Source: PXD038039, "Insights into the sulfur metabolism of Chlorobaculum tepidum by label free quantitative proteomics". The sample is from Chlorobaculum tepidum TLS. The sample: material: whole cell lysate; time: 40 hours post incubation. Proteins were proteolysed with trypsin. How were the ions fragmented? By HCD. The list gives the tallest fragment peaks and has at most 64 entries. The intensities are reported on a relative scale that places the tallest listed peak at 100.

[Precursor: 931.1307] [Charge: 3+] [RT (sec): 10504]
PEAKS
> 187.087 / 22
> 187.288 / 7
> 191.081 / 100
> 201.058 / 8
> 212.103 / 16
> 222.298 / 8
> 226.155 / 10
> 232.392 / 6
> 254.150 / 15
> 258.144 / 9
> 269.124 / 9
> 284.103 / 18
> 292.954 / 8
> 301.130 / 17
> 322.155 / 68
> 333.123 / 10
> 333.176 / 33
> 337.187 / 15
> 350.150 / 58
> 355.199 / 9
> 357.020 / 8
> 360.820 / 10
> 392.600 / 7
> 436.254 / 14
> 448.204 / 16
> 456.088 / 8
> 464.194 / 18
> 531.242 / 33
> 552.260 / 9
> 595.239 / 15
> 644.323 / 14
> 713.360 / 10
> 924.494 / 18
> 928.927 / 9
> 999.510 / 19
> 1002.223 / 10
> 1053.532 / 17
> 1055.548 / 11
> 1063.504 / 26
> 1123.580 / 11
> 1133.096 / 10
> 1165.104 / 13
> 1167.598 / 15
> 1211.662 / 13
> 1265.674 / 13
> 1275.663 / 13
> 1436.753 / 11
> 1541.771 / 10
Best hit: YWNPGVTVYGLHELVGNALIM[+15.9949]DGEK
Chance of being right: 90%
Competing matches: none in contention
PTMs: oxidation on M21; Monoisotopic mass: 2790.3687 Da; Mass error: +0.6 ppm; From protein: DsrK protein (dsrK, Q8KAC0); Position in protein: 505-529
Explained peaks: PGV internal (254.150), y2-H2O (258.144), NPG internal (269.124), a2 (322.155), y3 (333.176), b2 (350.150), PGVT internal (355.199), y4 (448.204), b3 (464.194), y5-CH4SO (531.242), y5 (595.239), y6-CH4SO (644.323), y10-CH4SO (999.510), y10 (1063.504), y12-CH4SO (1211.662), y12 (1275.663), y14 (1541.771)